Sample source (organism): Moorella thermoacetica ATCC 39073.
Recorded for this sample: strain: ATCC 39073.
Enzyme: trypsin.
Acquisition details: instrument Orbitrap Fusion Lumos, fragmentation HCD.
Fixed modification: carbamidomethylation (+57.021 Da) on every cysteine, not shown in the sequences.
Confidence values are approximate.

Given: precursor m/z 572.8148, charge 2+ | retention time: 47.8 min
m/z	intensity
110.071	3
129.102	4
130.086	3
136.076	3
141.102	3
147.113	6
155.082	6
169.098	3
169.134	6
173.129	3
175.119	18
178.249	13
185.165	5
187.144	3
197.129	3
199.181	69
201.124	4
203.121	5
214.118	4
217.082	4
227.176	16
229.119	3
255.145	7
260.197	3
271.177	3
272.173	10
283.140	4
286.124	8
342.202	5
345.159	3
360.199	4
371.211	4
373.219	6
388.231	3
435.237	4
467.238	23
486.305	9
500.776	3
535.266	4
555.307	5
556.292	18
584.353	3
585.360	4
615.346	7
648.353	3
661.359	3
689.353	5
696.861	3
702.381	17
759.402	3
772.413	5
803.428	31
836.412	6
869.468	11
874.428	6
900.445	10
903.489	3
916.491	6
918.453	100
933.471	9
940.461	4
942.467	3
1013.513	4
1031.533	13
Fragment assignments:
  175.12 y1
  272.17 y2
  373.22 y3
  486.31 y4
  615.35 y5
  702.38 y6
  803.43 y7
  918.45 y8
  1031.53 y9
  227.18 b2
  342.20 b3
  772.41 b7
  255.15 y2-NH3
  900.45 y8-H2O
  1013.51 y9-H2O
  199.18 a2
  201.12 internal ID-CO
  217.08 internal DT
  229.12 internal ID
Sequences that fit: {"IIDTSELTPR": "99%"}
Mods: none; Formula: C49H85N13O18; Theoretical neutral mass: 1143.6136 Da; Precursor error: +1.3 ppm; Matched intensity: 59%; Cleavages seen: 9 of 9; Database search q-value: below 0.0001
Looks chimeric with: MVNLTIDGQR, charge 2, m/z 573.80; its peaks: b3 345.16, y3 360.20, y6 689.35, y8 916.49